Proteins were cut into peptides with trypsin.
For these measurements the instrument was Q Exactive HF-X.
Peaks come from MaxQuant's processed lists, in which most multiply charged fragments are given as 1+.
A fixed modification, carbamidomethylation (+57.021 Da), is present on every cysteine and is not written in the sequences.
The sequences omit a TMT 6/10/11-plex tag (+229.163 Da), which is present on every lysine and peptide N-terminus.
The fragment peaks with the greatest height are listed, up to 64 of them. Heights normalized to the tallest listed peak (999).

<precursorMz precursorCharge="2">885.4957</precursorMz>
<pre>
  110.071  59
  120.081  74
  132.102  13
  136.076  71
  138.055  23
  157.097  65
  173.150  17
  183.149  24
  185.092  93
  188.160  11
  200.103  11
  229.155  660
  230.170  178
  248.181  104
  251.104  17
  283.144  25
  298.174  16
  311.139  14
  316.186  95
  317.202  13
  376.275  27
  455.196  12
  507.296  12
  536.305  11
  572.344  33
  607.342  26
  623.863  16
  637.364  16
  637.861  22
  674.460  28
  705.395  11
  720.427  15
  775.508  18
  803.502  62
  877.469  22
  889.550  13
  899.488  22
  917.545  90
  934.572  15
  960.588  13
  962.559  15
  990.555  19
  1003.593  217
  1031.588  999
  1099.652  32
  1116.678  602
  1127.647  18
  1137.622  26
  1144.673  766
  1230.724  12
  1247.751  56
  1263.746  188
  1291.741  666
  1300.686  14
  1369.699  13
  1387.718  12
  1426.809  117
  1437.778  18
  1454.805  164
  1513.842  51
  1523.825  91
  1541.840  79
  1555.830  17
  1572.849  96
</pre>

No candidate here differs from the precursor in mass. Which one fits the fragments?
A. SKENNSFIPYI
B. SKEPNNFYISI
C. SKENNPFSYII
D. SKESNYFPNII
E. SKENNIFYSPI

E
The matched b and y ions number 6 for A, 4 for B, 6 for C, 4 for D and 12 for E.

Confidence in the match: 99%
Peak annotations: 120.081 -> F immonium, 132.102 -> y1, 136.076 -> Y immonium, 157.097 -> internal SP-CO, 185.092 -> internal SP, 229.155 -> y2, 230.170 -> tag ion, 251.104 -> internal YS, 283.144 -> internal FY-CO, 298.174 -> y3-H2O, 311.139 -> internal FY, 316.186 -> y3, 317.202 -> b1, 507.296 -> b5-H2O(2+), 637.364 -> b7-H2O(2+), 637.861 -> b7-NH3(2+), 674.460 -> b2, 775.508 -> a3, 803.502 -> b3, 889.550 -> a4, 917.545 -> b4, 1003.593 -> a5, 1031.588 -> b5, 1116.678 -> a6, 1127.647 -> b6-NH3, 1144.673 -> b6, 1263.746 -> a7, 1291.741 -> b7, 1426.809 -> a8, 1437.778 -> b8-NH3, 1454.805 -> b8, 1513.842 -> a9, 1523.825 -> b9-H2O, 1541.840 -> b9